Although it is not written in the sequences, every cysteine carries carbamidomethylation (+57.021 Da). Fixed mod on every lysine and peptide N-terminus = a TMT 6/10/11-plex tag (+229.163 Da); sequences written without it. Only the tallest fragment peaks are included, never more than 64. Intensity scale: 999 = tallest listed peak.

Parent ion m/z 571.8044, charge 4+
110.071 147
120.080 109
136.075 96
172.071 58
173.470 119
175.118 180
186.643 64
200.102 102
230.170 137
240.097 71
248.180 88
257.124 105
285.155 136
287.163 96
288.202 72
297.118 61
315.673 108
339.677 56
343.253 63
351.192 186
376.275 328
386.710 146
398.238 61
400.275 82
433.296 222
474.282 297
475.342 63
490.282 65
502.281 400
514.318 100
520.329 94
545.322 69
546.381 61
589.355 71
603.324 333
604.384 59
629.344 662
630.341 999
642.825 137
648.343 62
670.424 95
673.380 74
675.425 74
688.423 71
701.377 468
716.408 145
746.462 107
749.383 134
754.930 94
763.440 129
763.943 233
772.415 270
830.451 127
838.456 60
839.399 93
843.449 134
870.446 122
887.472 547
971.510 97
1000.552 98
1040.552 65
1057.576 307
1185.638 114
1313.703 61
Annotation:
630.341	b6
887.472	y7
701.377	b7
502.281	b4
603.324	y4
1057.576	y9
474.282	y3
772.415	b8
175.118	y1
716.408	y5
230.170	tag ion
285.155	int(LGN)
843.449	b9
830.451	y6
870.446	y7-NH3
1185.638	y10
257.124	int(QQ)
200.102	int(AQ)
1000.552	y8
971.510	b10
673.380	a7
288.202	y2
1040.552	y9-NH3
648.343	y11-H2O(2+)
1313.703	y11
398.238	int(LGNL)
172.071	int(GN)
Top hit: GASGAGAAAQQQGLGNLEWLR
Certainty: 99%
Mods: only the fixed ones; Molecular formula: C95[13C]4H159N30[15N]O31; Calculated mass: 2283.1923 Da; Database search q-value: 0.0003; Source protein: UV excision repair protein RAD23 (CTHT_0025730, G0S673); Neutral mass: 2283.188 Da; Residues whose order the peaks leave open: G1-G4, A5-G6

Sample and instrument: The sample was sourced from Thermochaetoides thermophila. Conditions of this sample: strain: CGMCC 3.17990; material: mycelium; medium: CCM medium; time: 3 days growth; temperature: 30, 50 and 55 °C mixed in one TMT set; fraction: 13. The protease used was trypsin. Measured on Q Exactive Plus (HCD).